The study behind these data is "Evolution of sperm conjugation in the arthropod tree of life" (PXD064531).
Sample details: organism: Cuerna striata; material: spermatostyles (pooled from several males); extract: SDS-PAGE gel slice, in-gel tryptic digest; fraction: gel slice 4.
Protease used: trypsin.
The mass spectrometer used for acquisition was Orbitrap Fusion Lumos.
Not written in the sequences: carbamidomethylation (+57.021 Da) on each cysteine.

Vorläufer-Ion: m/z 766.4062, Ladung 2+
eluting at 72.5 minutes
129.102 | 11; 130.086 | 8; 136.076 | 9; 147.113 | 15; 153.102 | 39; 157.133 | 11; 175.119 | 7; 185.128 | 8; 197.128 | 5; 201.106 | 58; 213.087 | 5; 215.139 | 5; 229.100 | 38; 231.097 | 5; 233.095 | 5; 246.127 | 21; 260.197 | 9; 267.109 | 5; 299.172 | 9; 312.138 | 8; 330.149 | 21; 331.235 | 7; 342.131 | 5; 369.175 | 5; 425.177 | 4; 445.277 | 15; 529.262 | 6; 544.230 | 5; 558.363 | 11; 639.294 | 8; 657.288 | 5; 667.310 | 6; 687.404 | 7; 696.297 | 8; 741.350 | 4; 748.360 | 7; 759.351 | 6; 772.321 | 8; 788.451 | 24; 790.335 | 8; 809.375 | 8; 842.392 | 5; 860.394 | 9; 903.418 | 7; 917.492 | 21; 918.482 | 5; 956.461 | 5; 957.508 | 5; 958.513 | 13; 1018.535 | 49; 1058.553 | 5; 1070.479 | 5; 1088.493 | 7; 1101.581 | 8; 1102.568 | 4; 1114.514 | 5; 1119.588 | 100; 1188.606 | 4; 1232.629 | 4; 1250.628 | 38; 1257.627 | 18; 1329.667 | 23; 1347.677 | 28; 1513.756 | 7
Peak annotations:
y10	1119.588
internal PM-CO	201.106
y9	1018.535
internal PM	229.100
y11	1250.628
y12	1347.677
y7	788.451
y12-H2O	1329.667
internal PMT	330.149
y8	917.492
y4	445.277
y1	147.113
a2	157.133
y1-H2O	129.102
y5	558.363
y2	260.197
internal LNA	299.172
internal PMT-H2O	312.138
y1-NH3	130.086
y10-H2O	1101.581
b2	185.128
y6	687.404
y3	331.235
internal TE	231.097
internal MT	233.095
internal TE-H2O	213.087
y10-NH3	1102.568
y11-H2O	1232.629
ID: LAPMTTETELNAIK
How sure: almost certain
Mods: none
Share of listed intensity explained: 66%
Measured neutral mass: 1530.798 Da